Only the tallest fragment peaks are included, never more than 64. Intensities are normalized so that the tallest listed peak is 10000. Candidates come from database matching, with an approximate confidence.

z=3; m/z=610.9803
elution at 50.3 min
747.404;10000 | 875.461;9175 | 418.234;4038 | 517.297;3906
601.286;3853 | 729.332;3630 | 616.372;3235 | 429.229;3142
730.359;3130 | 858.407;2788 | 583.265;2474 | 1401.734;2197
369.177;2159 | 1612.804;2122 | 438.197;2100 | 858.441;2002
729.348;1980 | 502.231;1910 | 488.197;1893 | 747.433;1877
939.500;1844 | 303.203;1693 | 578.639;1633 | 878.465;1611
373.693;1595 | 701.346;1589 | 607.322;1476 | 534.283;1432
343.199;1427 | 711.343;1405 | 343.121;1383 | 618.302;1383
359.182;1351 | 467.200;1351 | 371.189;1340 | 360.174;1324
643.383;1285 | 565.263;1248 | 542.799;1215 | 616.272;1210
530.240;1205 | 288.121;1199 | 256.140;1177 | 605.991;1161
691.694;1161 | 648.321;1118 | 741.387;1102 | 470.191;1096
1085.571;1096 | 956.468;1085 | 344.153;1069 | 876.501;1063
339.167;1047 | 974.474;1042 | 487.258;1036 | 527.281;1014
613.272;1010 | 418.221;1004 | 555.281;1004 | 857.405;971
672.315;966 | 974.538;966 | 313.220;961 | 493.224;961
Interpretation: (fo)-LGSSEVQQVQMVVDGVK
Certainty: medium
Peak annotations: 303.203 y3, 418.234 y4, 429.229 y8-H2O^2, 517.297 y5, 542.799 y10-H2O^2, 583.265 b6-H2O, 601.286 b6, 607.322 y11-NH3^2, 616.372 y6, 701.346 a7, 711.343 b7-H2O, 729.348 b7, 747.404 y7, 857.405 b8, 858.441 y8-NH3, 875.461 y8, 956.468 b9, 974.538 y9, 1085.571 y10-NH3

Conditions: The protease here was trypsin. Instrument: timsTOF Pro.